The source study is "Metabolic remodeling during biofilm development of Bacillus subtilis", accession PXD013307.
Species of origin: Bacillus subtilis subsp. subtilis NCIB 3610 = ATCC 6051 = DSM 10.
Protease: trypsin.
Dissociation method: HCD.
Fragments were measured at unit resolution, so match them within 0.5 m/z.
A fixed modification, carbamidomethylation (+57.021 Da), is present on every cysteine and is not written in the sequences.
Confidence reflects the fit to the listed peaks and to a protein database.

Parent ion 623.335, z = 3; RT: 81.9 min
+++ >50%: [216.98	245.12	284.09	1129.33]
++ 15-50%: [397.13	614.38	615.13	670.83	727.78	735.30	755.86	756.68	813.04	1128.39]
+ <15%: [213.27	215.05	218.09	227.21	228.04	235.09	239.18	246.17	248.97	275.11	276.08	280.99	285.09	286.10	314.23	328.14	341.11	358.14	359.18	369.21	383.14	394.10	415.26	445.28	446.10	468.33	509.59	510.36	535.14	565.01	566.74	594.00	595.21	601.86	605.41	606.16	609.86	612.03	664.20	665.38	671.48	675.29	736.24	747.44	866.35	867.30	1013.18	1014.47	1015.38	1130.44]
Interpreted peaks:
* 275.11 = y2 +KK
* 535.14 = y4 +LF
* 664.20 = y5 +E
* 735.30 = y6 +A
* 866.35 = y7 +M
* 1128.39 = y9 +DF
* 565.01 = y9++
* 614.38 = y10++ +V
* 670.83 = y11++ +L
* 727.78 = y12++ +L
* 755.86 = y13++ +G
* 358.14 = b3 +DEL
* 216.98 = a2
* 665.38 = y5 iso1
* 736.24 = y6 iso1
Proposed sequence: DELGLLVDFMAELFKK
Confidence: 99%
Modified residues: none
Chemical formula: C87H138N18O25S
Bonds covered: 10 of 15
Measured neutral mass: 1866.983 Da
Residues whose order the peaks leave open: D1-L3, D8-F9, L13-F14